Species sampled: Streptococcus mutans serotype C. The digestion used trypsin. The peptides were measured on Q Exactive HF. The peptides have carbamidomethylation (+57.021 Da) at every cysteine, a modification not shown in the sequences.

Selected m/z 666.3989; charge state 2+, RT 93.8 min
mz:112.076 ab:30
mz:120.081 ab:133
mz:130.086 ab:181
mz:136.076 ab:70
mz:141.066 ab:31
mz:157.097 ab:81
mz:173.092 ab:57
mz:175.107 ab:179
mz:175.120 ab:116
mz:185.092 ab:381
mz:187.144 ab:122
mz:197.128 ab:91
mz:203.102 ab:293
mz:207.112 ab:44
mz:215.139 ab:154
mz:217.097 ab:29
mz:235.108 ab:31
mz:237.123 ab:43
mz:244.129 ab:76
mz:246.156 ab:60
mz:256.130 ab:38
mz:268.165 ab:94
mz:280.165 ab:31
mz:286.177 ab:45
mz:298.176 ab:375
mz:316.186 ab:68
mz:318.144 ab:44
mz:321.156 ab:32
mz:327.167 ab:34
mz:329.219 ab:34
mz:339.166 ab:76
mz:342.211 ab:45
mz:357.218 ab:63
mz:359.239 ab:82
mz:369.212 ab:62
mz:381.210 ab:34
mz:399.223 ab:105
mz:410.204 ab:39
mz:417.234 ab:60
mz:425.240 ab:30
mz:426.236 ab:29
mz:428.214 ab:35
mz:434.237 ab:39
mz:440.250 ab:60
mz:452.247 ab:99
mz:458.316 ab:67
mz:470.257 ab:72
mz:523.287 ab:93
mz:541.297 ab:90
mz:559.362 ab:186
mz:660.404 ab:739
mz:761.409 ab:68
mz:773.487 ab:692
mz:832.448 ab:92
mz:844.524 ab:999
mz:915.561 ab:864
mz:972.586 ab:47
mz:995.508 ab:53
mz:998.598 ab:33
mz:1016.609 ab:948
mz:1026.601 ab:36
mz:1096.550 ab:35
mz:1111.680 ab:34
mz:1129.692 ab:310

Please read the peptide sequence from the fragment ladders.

A precursor at m/z 666.3989 with charge 2+ means a neutral mass of 1330.783 Da.

y series read C-terminus first; origin at water plus a proton (19.018):
y1 175.120: +156.102 = R
y2 246.156: +71.036 = A
y3 359.239: +113.083 = L/I
y 660.404: +301.165 = residues not identified by this step
y 773.487: +113.083 = L/I
y 844.524: +71.037 = A
y 915.561: +71.037 = A
y 1016.609: +101.048 = T
y 1129.692: +113.083 = L/I
MH+ minus the last y ion: 202.10 = perhaps T + T

The b ions, taken from the N-terminus, build up from a proton (1.007):
b2 203.102: +202.095 = a gap that could be A + M, or T + T
b3 316.186: +113.084 = L/I
b4 417.234: +101.048 = T

Sequence with mass gaps: [202.095 Da]LTAAL[301.165 Da]LAR. Each L may be isoleucine.

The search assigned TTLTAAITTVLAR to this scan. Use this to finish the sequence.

202.095 = TT (calculated 202.095)
301.165 = TTV (calculated 301.164)
Its calculated mass is 1330.782 Da, and the precursor gives 1330.783.

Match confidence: very high
Ion assignments: int TA (173.09), a2 (175.11), y1 (175.12), b2-H2O (185.09), int TL-CO (187.14), int TL-H2O (197.13), b2 (203.10), int TL (215.14), int TAA (244.13), y2 (246.16), int LTA-H2O (268.17), int LTA (286.18), b3-H2O (298.18), b3 (316.19), y3-NH3 (342.21), y3 (359.24), b4-H2O (399.22), b4 (417.23), b5-H2O (470.26), b6-H2O (541.30), y6 (660.40), y7 (773.49), y8 (844.52), y9 (915.56), y10-H2O (998.60), y10 (1016.61), y11-H2O (1111.68), y11 (1129.69)